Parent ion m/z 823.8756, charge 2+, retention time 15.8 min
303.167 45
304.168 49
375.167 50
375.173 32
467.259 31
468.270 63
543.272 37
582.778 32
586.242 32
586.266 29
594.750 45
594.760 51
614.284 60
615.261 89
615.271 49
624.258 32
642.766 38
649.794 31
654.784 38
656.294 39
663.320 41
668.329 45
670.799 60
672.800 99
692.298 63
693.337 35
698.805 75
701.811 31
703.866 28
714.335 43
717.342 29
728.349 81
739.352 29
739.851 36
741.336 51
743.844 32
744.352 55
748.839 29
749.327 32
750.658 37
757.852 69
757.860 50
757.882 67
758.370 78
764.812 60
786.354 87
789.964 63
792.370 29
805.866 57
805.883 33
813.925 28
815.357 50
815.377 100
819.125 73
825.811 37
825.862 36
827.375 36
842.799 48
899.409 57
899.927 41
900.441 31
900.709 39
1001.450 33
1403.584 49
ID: SSSSSFRGSM[Oxidation]GTGVGLGG, 90%
Monoisotopic mass: 1645.7366 Da
Cleavages seen: 5 of 17
Taxon: Mus musculus
Stretches of unproven order: S4-T12, G13-V14, G15-L16
Fragment annotation: 303.167 y4, 586.242 b12-17(2+), 594.750 b12(2+), 672.800 b14(2+), 692.298 b15-18(2+), 693.337 y15(2+), 748.839 b16-18(2+), 749.327 b16-17(2+), 757.852 b16(2+), 786.354 b17(2+), 815.357 precursor-17(2+)

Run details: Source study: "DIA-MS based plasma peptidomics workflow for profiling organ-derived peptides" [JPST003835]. organism=Mus musculus. Experimental condition: material: pancreas; extract: endogenous peptide extract. Measurement was carried out with no protease digestion. Measurements were performed with timsTOF HT as the instrument.